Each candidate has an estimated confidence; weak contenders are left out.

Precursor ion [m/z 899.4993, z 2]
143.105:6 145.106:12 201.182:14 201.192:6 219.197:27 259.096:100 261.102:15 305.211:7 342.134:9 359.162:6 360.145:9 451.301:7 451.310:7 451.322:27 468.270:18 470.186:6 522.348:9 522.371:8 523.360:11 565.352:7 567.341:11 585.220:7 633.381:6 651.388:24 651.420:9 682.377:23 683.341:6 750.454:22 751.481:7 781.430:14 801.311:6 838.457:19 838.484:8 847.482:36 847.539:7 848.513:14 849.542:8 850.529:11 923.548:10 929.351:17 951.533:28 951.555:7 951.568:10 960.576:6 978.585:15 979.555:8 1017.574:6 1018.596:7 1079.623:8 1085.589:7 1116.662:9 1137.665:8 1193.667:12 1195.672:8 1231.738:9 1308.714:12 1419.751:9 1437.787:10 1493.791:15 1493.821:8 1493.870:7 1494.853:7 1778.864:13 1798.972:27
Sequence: [+304.2054]-YVDVGIPANNK[+304.2054]
Chance of being right: 99%
Runners-up: none
Mods: an iTRAQ 8-plex tag on the N-terminus and an iTRAQ 8-plex tag on K11
Formula: C67[13C]14H132N20[15N]2O23
Calculated mass: 1797.0246 Da
Error: -22.5 ppm
Share of listed intensity explained: 26%
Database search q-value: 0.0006
Neutral mass: 1796.984 Da
Residues the ladder does not order: A8-N9
Interpreted peaks: 305.21 tag ion, 451.32 y1, 468.27 b1, 565.35 y2, 567.34 b2, 682.38 b3, 750.45 y4, 781.43 b4, 838.46 b5, 847.48 y5, 923.55 a6, 951.56 b6, 960.58 y6, 1116.66 y8

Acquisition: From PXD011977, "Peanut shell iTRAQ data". Species: Arachis hypogaea. For digestion, trypsin was used. Mass spectrometer used: TripleTOF 5600.